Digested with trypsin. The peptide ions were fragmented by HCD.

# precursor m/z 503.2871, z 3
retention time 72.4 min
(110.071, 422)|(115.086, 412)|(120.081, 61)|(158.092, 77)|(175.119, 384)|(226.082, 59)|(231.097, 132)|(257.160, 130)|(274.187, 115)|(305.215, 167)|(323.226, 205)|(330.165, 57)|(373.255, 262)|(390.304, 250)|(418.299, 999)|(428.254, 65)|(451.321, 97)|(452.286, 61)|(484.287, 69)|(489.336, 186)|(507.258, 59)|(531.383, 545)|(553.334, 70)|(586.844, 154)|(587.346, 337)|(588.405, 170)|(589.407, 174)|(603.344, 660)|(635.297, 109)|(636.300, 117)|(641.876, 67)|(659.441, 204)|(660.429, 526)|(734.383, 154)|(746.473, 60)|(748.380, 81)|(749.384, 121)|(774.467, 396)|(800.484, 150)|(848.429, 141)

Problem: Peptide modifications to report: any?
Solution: Yes. Modification entry: a TMTpro tag on the N-terminus.

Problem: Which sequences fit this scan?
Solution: (+304.21)-LLENMTEVVR
Probability correct: 99%
Alternatives: none

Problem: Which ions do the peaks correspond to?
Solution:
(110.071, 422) n/a|(115.086, 412) n/a|(120.081, 61) n/a|(158.092, 77) y1-NH3|(175.119, 384) y1|(226.082, 59) n/a|(231.097, 132) internal TE|(257.160, 130) y2-NH3|(274.187, 115) y2|(305.215, 167) intact tag|(323.226, 205) n/a|(330.165, 57) internal TEV|(373.255, 262) y3|(390.304, 250) a1|(418.299, 999) b1|(428.254, 65) n/a|(451.321, 97) n/a|(452.286, 61) n/a|(484.287, 69) y4-H2O|(489.336, 186) n/a|(507.258, 59) n/a|(531.383, 545) b2|(553.334, 70) n/a|(586.844, 154) n/a|(587.346, 337) n/a|(588.405, 170) n/a|(589.407, 174) n/a|(603.344, 660) y5|(635.297, 109) n/a|(636.300, 117) n/a|(641.876, 67) n/a|(659.441, 204) n/a|(660.429, 526) b3|(734.383, 154) y6|(746.473, 60) a4|(748.380, 81) n/a|(749.384, 121) n/a|(774.467, 396) b4|(800.484, 150) n/a|(848.429, 141) y7

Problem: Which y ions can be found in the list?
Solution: y1, y2, y3, y5, y6 and y7.

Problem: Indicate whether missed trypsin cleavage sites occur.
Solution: Zero.